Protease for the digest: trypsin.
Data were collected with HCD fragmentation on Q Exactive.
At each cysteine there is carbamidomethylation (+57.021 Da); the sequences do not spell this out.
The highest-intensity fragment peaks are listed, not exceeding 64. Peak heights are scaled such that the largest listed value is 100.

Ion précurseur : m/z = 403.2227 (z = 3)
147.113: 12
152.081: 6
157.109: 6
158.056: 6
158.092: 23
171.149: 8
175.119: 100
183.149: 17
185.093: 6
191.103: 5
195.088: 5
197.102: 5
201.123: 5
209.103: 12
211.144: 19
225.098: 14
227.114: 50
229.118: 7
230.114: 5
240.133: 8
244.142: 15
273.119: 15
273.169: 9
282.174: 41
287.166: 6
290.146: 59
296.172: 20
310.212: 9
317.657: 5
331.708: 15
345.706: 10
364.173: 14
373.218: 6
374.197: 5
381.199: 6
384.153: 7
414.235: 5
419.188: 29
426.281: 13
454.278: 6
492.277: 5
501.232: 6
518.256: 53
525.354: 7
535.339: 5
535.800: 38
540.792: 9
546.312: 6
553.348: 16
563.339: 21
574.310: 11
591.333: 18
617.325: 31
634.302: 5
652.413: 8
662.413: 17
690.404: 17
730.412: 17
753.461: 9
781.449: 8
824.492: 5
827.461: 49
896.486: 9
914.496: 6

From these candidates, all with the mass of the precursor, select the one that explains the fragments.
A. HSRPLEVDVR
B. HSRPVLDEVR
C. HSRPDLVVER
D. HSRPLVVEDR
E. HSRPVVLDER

HSRPLVVEDR, candidate D. The matched b and y ions number 12 for A, 12 for B, 9 for C, 16 for D and 10 for E.

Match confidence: 99%
Identified fragments: y(1) +R 175.119; y(2) +D 290.146; y(3) +E 419.188; y(4) +V 518.256; y(5) +V 617.325; y(6) +L 730.412; y(7) +P 827.461; y(7)^2 414.235; y(9)^2 +SR 535.800; b(2) +HS 225.098; b(3) +R 381.199; b(3)^2 191.103; b(5) +PL 591.333; b(5)^2 296.172; b(6) +V 690.404; b(6)^2 345.706; y(1)-H2O 157.109; y(1)-NH3 158.092; y(2)-NH3 273.119; y(4)-NH3 501.232; b(3)-NH3 364.173; b(5)-NH3 574.310; b(5)-H2O^2 287.166; a(2) 197.102; a(5) 563.339; a(6) 662.413; int(PL-CO) 183.149; int(VE-CO) 201.123; int(PL) 211.144; int(VE) 229.118; int(SR) 244.142; int(PLV) 310.212; int(SRPL) 454.278